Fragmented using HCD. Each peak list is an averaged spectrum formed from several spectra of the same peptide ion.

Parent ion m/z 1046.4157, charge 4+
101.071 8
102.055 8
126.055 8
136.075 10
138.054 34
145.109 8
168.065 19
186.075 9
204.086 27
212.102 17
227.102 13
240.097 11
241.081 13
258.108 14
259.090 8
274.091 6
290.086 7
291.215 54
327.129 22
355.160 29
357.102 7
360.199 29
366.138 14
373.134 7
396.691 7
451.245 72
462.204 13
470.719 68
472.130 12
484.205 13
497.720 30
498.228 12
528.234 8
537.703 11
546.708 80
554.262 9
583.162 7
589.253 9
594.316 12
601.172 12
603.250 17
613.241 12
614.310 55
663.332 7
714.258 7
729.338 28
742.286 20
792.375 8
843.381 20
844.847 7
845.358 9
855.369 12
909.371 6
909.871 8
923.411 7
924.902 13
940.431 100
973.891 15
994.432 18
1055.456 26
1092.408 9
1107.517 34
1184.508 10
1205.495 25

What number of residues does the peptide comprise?
33 residues long.

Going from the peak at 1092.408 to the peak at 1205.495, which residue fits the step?
Taking the difference yields 113.087, in agreement with leucine or isoleucine (L/I), residue mass 113.084.

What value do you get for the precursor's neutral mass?
Evaluating 4 × (m/z − 1.00728) gives 4181.634 Da.

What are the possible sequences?
[+144.1021]-GSAPHS[+79.9663]ESDIPEQEEEILGS[+79.9663]DDDEQEDPNDYC[+57.0215]K[+144.1021]
Estimated probability: 95%
Other candidates: none close

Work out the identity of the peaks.
* 101.071 = immonium Q
* 102.055 = immonium E
* 136.075 = immonium Y
* 145.109 = tag ion
* 212.102 = internal PN
* 227.102 = internal PE
* 240.097 = internal EQ-H2O
* 241.081 = internal EE-H2O
* 258.108 = internal EQ
* 259.090 = internal EE
* 291.215 = y1
* 327.129 = internal DPN
* 355.160 = internal PEQ
* 360.199 = b3
* 373.134 = internal DEQ
* 396.691 = b7-H3PO4(2+)
* 451.245 = y2
* 462.204 = y6-NH3(2+)
* 470.719 = y6(2+)
* 484.205 = internal PEQE
* 497.720 = b9-H3PO4(2+)
* 498.228 = b9-H3PO4(2+) isotope
* 528.234 = y7(2+)
* 537.703 = b9-H2O(2+)
* 546.708 = b9(2+)
* 554.262 = b10-H3PO4(2+)
* 594.316 = b5
* 603.250 = b10(2+)
* 613.241 = internal PEQEE
* 614.310 = y3
* 663.332 = b6-H3PO4
* 729.338 = y4
* 742.286 = internal PEQEEE
* 792.375 = b7-H3PO4
* 843.381 = y5
* 844.847 = b14(2+)
* 845.358 = b14(2+) isotope
* 909.371 = b15(2+)
* 909.871 = b15(2+) isotope
* 923.411 = y6-NH3
* 924.902 = b16-H3PO4(2+)
* 940.431 = y6
* 973.891 = b16(2+)
* 994.432 = b9-H3PO4
* 1055.456 = y7
* 1092.408 = b9
* 1107.517 = b10-H3PO4
* 1184.508 = y8
* 1205.495 = b10

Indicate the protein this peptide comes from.
SRSF protein kinase 1 (Srpk1, O70551), residues 32 to 64.

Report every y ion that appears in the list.
y1, y2, y3, y4, y5, y6, y7 and y8.